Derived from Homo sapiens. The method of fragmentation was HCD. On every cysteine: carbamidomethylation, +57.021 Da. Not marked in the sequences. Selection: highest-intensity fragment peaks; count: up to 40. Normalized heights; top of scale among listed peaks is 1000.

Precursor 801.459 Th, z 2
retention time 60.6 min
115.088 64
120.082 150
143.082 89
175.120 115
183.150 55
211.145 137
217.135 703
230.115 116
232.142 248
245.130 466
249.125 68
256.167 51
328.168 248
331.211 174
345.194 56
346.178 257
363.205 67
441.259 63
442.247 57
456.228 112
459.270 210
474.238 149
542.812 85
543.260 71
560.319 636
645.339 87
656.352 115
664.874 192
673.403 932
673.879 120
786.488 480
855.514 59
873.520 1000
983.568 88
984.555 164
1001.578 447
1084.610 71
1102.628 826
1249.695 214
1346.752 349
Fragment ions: 175.120 is y1; 232.142 is y2; 331.211 is y3; 459.270 is y4; 560.319 is y5; 673.403 is y6; 786.488 is y7; 873.520 is y8; 1001.578 is y9; 1102.628 is y10; 1249.695 is y11; 1346.752 is y12; 673.879 is y12 2+; 143.082 is b2; 256.167 is b3; 441.259 is y4-H2O; 442.247 is y4-NH3; 855.514 is y8-H2O; 983.568 is y9-H2O; 984.555 is y9-NH3; 1084.610 is y10-H2O; 542.812 is y10-H2O 2+; 664.874 is y12-H2O 2+; 115.088 is a2; 183.150 is int LP-CO; 211.145 is int LP; 217.135 is int PF-CO; 230.115 is int TQ; 245.130 is int PF; 249.125 is int FT; 328.168 is int PFT-H2O; 346.178 is int PFT; 474.238 is int PFTQ; 120.082 is immonium F
Ranking: {"AALPFTQSILTQVGR": "confident"}
Monoisotopic mass: 1600.8937 Da
Intensity explained: 95%
Cleavages seen: 13 of 14
Protein: TBC1 domain family member 25 (TBC1D25, Q3MII6)
Location: 161-175
Organism: Homo sapiens
Order not shown by the fragments: none